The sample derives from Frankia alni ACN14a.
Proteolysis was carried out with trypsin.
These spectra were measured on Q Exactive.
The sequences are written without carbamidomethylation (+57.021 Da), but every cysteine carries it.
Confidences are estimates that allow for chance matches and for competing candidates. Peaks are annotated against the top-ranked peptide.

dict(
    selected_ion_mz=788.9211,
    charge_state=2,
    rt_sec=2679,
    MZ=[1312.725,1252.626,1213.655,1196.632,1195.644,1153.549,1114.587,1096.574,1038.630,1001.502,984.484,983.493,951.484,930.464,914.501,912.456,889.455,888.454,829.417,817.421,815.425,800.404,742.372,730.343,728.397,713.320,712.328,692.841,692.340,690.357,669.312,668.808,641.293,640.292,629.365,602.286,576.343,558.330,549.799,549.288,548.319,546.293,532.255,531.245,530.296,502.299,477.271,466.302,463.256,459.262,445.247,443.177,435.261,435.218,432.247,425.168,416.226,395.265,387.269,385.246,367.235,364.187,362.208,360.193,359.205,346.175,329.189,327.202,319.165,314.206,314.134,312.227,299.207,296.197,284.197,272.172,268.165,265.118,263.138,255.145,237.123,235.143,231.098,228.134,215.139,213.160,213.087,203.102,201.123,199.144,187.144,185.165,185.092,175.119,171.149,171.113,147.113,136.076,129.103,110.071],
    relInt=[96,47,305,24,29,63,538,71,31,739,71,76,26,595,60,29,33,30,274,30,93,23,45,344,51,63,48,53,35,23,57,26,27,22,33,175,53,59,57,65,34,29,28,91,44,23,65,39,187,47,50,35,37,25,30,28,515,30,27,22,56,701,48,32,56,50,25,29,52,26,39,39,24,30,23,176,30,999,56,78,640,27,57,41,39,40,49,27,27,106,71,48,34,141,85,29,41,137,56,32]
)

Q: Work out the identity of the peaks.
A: y1 +R (175.12), y2 +P (272.17), y3 +S (359.21), y4 +G (416.23), y6 +AD (602.29), y7 +Q (730.34), y8 +V (829.42), y9 +T (930.46), y10 +A (1001.50), y11 +L (1114.59), y12 +V (1213.66), y13 +V (1312.73), b2 +TY (265.12), b3 +V (364.19), b4 +V (463.26), b5 +L (576.34), y2-NH3 (255.15), y7-NH3 (713.32), y9-H2O (912.46), y10-H2O (983.49), y10-NH3 (984.48), y11-H2O (1096.57), y11-NH3++ (549.29), y12-H2O (1195.64), y12-NH3 (1196.63), b3-H2O (346.18), b4-H2O (445.25), b5-H2O (558.33), b6-H2O (629.37), a2 (237.12), a4 (435.26), internal VV-CO (171.15), internal SP (185.09), internal VL-CO (185.17), internal VV (199.14), internal TV (201.12), internal VL (213.16), internal YV-CO (235.14), internal YV (263.14), internal VLA (284.20), internal VVL (312.23), internal YVV (362.21), internal VLAT (385.25), immonium Y (136.08)

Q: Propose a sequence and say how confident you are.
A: TYVVLATVQADGSPR (99%)
Likely co-fragmented peptide: AVGVVSDTELVNGYR, charge 2, m/z 789.91; its peaks: b2 (171.11), b3 (228.13), b4 (327.20), y8 (951.48), y10 (1153.55), y11 (1252.63)